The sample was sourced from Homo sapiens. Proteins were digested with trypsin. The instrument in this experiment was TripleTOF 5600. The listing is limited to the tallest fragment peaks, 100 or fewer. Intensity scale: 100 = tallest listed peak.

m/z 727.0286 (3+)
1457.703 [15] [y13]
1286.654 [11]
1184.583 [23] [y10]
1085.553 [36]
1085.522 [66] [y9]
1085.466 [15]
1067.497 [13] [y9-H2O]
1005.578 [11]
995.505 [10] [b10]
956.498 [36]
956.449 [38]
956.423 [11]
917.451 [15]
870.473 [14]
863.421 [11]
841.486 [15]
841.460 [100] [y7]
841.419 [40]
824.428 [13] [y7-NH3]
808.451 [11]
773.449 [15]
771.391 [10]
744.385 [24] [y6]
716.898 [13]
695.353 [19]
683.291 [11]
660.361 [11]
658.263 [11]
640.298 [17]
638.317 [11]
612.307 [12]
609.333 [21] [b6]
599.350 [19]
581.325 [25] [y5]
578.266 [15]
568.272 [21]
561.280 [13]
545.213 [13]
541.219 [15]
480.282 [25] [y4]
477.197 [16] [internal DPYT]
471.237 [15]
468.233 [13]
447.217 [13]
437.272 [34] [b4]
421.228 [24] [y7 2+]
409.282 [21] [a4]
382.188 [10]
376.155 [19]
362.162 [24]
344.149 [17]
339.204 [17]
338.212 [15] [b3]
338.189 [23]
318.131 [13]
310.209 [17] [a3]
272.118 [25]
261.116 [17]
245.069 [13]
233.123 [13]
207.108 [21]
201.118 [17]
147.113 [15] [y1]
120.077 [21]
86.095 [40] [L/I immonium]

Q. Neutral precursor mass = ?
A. Applying (m/z − 1.00728) × 3 yields 2178.064 Da.

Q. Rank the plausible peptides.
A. (-17.03)-QILVGDIGDTVEDPYTSFVK
Certainty: near certain, 99%

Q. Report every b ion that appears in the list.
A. b3, b4, b6 and b10.

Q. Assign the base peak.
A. m/z 841.460 is due to y7, that is, the last 7 residues (PYTSFVK), charge 1+.

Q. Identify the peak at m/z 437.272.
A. The identity of the m/z 437.272 peak is b4: the first 4 residues (QILV), charge 1+.

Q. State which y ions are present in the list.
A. y1, y4, y5, y6, y7, y9, y10 and y13.